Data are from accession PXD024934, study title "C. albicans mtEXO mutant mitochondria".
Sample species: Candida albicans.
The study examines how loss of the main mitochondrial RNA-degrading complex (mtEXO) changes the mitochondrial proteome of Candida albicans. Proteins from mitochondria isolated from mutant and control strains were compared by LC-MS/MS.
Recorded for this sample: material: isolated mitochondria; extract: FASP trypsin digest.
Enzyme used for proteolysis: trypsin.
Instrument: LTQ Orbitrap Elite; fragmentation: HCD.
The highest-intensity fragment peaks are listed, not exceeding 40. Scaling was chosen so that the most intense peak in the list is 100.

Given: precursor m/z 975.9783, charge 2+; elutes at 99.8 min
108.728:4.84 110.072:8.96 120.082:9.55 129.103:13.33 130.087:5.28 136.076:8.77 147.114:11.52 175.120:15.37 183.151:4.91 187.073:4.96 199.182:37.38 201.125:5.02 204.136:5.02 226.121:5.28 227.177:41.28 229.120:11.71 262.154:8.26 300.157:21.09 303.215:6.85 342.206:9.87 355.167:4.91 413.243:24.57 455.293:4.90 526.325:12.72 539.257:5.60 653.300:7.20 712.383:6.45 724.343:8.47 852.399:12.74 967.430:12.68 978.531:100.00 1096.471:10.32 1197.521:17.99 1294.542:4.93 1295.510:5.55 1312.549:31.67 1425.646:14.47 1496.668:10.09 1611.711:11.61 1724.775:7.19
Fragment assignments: {"175.120": "y1", "262.154": "y2", "539.257": "y4", "653.300": "y5", "724.343": "y6", "852.399": "y7", "967.430": "y8", "1096.471": "y9", "1197.521": "y10", "1312.549": "y11", "1425.646": "y12", "1496.668": "y13", "1611.711": "y14", "1724.775": "y15", "227.177": "b2", "455.293": "b4", "526.325": "b5", "1294.542": "y11-H2O", "1295.510": "y11-NH3", "199.182": "a2", "187.073": "int DA", "201.125": "int LD-CO", "229.120": "int LD", "300.157": "int LDA", "342.206": "int LLD", "413.243": "int LLDA", "136.076": "imm(Y)"}
What it could be:
#1 ILLDALDTEDQANNYSR	near certain
Modifications: none | Elemental formula: C82H131N23O32 | Precursor error: +4.6 ppm | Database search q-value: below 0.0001 | Source protein: Actin cytoskeleton-regulatory complex protein PAN1 (PAN1, Q5AHB1) | Measured neutral mass: 1949.942 Da | Order not fixed by the main ion series: N14-Y15